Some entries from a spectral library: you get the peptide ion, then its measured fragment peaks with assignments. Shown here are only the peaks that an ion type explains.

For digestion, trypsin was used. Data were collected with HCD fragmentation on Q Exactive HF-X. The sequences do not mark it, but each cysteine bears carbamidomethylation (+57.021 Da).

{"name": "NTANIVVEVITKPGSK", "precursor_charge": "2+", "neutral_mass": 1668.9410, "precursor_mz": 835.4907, "ms2": {"129.104": [20.8, "y1-H2O"],"147.115": [7.2, "y1"],"186.090": [8.9, "int AN"],"188.105": [22.3, "a2"],"198.090": [11.5, "b2-H2O"],"199.075": [4.3, "b2-NH3"],"200.142": [7.8, "int NI-CO"],"201.127": [4.2, "int VE-CO"],"216.101": [95.5, "b2"],"228.138": [9.2, "int NI"],"229.120": [7.1, "int VE"],"230.153": [15.3, "int TK"],"259.143": [6.1, "a3"],"269.128": [17.1, "b3-H2O"],"287.139": [33.3, "b3"],"299.176": [14.8, "int ANI"],"327.208": [9.0, "int NIV"],"328.190": [11.6, "int VVE"],"343.239": [5.6, "int ITK"],"370.211": [5.5, "y4-H2O"],"373.186": [6.6, "a4"],"383.172": [11.7, "b4-H2O"],"384.152": [13.2, "b4-NH3"],"388.224": [100.0, "y4"],"398.245": [7.6, "int ANIV"],"400.224": [6.8, "int TANI"],"401.183": [86.0, "b4"],"427.260": [10.9, "int VVEV"],"441.277": [8.1, "int IVVE"],"443.255": [4.2, "int EVIT"],"486.274": [21.2, "a5"],"496.259": [11.7, "b5-H2O"],"497.242": [35.8, "b5-NH3"],"514.268": [80.5, "b5"],"516.323": [24.5, "y5"],"585.345": [6.2, "a6"],"595.329": [10.8, "b6-H2O"],"596.312": [26.0, "b6-NH3"],"613.338": [25.2, "b6"],"617.370": [35.5, "y6"],"692.424": [12.1, "y13 2+"],"695.386": [11.7, "b7-NH3"],"727.942": [10.5, "y14 2+"],"728.444": [12.5, "y14 2+ M+1"],"730.456": [34.5, "y7"],"823.436": [4.0, "b8-H2O"],"824.427": [9.0, "b8-NH3"],"826.485": [4.7, "precursor-H2O 2+"],"826.981": [13.2, "precursor-NH3 2+"],"829.527": [31.0, "y8"],"841.449": [7.9, "b8"],"923.500": [5.3, "b9-NH3"],"958.570": [59.9, "y9"],"1057.639": [91.7, "y10"],"1138.694": [5.0, "y11-H2O"],"1156.710": [98.6, "y11"],"1269.798": [19.7, "y12"],"1383.834": [18.7, "y13"],"1454.879": [6.2, "y14"],"1455.872": [6.8, "y14 M+1"]}}
Reliability: 99%

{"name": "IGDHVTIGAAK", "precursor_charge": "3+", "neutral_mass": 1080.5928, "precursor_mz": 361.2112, "ms2": {"110.073": [34.2, "imm H"],"129.104": [100.0, "y1-H2O"],"130.088": [40.0, "y1-NH3"],"143.120": [19.3, "a2"],"147.115": [63.2, "y1"],"171.115": [6.7, "b2"],"200.142": [10.1, "y2-H2O"],"201.126": [12.8, "y2-NH3"],"218.153": [22.9, "y2"],"242.153": [4.8, "int IGA"],"289.191": [4.2, "y3"],"310.118": [34.4, "int GDH"],"346.213": [29.3, "y4"],"395.210": [5.2, "a4"],"398.743": [27.0, "y8 2+"],"409.191": [21.9, "int GDHV"],"423.201": [6.7, "b4"],"456.257": [4.5, "y9 2+"],"459.298": [11.4, "y5"],"475.765": [14.3, "y10-H2O 2+"],"484.768": [41.6, "y10 2+"],"522.277": [18.1, "b5"],"560.347": [36.5, "y6"],"605.310": [7.0, "b6-H2O"],"623.326": [6.9, "b6"],"659.418": [22.2, "y7"]}}
Reliability: 99%

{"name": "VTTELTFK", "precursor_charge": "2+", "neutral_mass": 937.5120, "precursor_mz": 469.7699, "ms2": {"102.057": [2.4, "imm E"],"120.082": [4.1, "imm F"],"129.104": [18.9, "y1-H2O"],"130.088": [11.6, "y1-NH3"],"147.115": [20.5, "y1"],"173.131": [100.0, "a2"],"183.115": [4.1, "b2-H2O"],"201.126": [56.3, "b2"],"284.165": [3.2, "b3-H2O"],"294.185": [4.0, "y2"],"395.235": [3.5, "y3"],"738.413": [11.4, "y6"],"839.463": [8.2, "y7"]}}
Reliability: 99%